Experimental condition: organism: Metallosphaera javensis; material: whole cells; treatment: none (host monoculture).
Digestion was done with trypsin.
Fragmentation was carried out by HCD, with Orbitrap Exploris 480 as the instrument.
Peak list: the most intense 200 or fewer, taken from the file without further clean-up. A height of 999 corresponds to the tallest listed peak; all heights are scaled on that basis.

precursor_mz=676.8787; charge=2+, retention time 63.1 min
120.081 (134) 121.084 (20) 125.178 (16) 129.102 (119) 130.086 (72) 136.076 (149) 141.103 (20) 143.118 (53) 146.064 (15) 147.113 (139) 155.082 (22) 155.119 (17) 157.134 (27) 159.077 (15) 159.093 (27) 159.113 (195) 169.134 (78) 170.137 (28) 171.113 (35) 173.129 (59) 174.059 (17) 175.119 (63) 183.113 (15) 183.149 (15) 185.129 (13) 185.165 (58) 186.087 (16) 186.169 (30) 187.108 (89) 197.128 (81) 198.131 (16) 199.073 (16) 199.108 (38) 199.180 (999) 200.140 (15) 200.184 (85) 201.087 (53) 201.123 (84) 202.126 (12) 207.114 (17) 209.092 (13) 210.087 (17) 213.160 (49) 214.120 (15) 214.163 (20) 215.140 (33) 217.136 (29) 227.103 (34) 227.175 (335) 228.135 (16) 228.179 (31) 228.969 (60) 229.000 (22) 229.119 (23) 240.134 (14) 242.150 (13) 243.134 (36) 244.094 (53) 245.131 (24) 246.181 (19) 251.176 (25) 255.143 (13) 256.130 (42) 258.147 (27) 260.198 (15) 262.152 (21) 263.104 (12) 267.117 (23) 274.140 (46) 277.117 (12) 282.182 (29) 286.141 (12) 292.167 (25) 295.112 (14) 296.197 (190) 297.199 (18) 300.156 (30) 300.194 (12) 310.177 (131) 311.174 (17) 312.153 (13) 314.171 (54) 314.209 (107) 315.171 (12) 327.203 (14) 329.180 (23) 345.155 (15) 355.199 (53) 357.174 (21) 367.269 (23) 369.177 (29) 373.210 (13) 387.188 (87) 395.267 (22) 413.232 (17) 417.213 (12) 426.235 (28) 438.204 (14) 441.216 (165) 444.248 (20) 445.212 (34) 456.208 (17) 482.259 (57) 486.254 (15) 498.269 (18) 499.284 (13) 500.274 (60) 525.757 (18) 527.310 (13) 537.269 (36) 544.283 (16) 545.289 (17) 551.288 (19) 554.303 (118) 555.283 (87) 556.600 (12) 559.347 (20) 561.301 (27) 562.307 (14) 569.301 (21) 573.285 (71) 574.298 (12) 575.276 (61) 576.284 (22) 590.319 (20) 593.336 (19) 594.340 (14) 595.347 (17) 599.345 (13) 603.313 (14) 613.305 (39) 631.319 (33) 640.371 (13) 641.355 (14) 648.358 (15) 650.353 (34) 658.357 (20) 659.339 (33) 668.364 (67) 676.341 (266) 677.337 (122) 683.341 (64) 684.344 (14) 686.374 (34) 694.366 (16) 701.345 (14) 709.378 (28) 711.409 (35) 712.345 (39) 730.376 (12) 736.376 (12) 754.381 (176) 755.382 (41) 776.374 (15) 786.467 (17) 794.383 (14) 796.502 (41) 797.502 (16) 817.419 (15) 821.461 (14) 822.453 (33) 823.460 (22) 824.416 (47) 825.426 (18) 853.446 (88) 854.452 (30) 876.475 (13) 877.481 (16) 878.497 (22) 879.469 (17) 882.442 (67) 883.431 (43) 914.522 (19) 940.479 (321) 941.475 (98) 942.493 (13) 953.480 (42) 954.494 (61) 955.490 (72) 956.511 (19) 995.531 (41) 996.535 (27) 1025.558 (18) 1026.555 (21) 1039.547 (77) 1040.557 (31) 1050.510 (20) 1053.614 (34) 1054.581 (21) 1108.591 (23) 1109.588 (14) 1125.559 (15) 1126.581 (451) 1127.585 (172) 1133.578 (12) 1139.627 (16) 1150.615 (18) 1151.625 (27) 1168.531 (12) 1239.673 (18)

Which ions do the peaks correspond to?
147.113	y1 +K
310.177	y2 +Y
441.216	y3 +M
554.303	y4 +I
683.341	y5 +E
754.381	y6 +A
853.446	y7 +V
940.479	y8 +S
1039.547	y9 +V
1126.581	y10 +S
1239.673	y11 +I
227.175	b2 +LI
314.209	b3 +S
129.102	y1-H2O
130.086	y1-NH3
292.167	y2-H2O
537.269	y4-NH3
736.376	y6-H2O
369.177	y6-NH3++
555.283	y10-NH3++
296.197	b3-H2O
395.267	b4-H2O
1025.558	b10-H2O
199.180	a2
668.364	precursor-NH3++
143.118	internal-VA-CO
159.113	internal-SV-CO
171.113	internal-VA
173.129	internal-IS-CO
183.113	internal-IS-H2O
187.108	internal-SV
201.087	internal-AE
201.123	internal-IS
215.140	internal-EI-CO
217.136	internal-IM-CO
240.134	internal-SVA-H2O
243.134	internal-EI
245.131	internal-IM
256.130	internal-SVS-H2O
258.147	internal-SVA
267.117	internal-MY-CO
274.140	internal-SVS
282.182	internal-ISV-H2O
295.112	internal-MY
300.156	internal-VAE
300.194	internal-ISV
314.171	internal-AEI
373.210	internal-SVSV
387.188	internal-SVAE
445.212	internal-AEIM
136.076	imm. Y
200.184	a2 13C
202.126	internal-IS 13C
228.179	b2 13C
297.199	b3-H2O 13C
315.171	internal-AEI 13C
684.344	y5 13C
755.382	y6 13C
854.452	y7 13C
941.475	y8 13C
1026.555	b10-H2O 13C
1040.557	y9 13C
1127.585	y10 13C

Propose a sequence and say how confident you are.
LISVSVAEIMYK - secure, 99%

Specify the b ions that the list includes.
b2 and b3.

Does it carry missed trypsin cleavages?
There are none.

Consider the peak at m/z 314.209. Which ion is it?
The signal at m/z 314.209 is annotated b3: the first 3 residues (LIS), charge 1+.

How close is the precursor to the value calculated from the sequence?
Theoretical m/z = 676.8783, thus error = +0.5 ppm.